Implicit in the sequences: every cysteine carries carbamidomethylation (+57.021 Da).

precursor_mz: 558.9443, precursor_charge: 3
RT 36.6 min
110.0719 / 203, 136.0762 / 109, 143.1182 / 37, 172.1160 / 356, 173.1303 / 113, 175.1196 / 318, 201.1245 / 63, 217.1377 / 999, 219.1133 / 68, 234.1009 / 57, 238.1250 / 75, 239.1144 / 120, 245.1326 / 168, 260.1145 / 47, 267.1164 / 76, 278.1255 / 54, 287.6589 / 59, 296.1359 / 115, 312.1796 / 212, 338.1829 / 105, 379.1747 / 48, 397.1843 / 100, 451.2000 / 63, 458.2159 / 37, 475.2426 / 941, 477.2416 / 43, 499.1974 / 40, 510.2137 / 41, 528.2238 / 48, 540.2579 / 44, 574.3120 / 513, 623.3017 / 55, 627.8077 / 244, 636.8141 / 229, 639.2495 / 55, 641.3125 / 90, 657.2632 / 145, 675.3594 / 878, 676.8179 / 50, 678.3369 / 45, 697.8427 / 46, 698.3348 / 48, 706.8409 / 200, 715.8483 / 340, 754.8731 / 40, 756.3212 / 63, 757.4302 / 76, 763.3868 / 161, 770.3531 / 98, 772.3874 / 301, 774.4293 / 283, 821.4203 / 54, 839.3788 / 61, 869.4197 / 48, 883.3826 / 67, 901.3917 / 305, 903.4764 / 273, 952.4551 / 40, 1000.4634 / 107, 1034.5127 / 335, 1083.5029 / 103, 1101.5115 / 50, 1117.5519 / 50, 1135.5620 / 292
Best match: MLGTHTMEVTVYHR [99%]
PTMs: none
Theoretical neutral mass: 1673.8018 Da
Error: +5.5 ppm
Matched intensity: 84%
Backbone bonds with an ion: 12 of 13
Peak identities:
  175.1196 y1 +R
  312.1796 y2 +H
  475.2426 y3 +Y
  238.1250 y3²⁺
  574.3120 y4 +V
  287.6589 y4²⁺
  675.3594 y5 +T
  338.1829 y5²⁺
  774.4293 y6 +V
  903.4764 y7 +E
  1034.5127 y8 +M
  1135.5620 y9 +T
  636.8141 y10²⁺ +H
  715.8483 y12²⁺ +GT
  772.3874 y13²⁺ +L
  245.1326 b2 +ML
  540.2579 b5 +GTH
  641.3125 b6 +T
  901.3917 b8 +ME
  451.2000 b8²⁺
  1000.4634 b9 +V
  1101.5115 b10 +T
  458.2159 y3-NH3
  1117.5519 y9-H2O
  627.8077 y10-H2O²⁺
  678.3369 y11-H2O²⁺
  706.8409 y12-H2O²⁺
  763.3868 y13-H2O²⁺
  623.3017 b6-H2O
  883.3826 b8-H2O
  1083.5029 b10-H2O
  217.1377 a2
  173.1303 internal VT-CO
  201.1245 internal VT
  239.1144 internal TH
  278.1255 internal GTH-H2O
  296.1359 internal GTH
  397.1843 internal GTHT
  499.1974 internal HTME
  110.0719 imm H
  136.0762 imm Y

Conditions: The sample originates from Homo sapiens. Fragmentation method: HCD.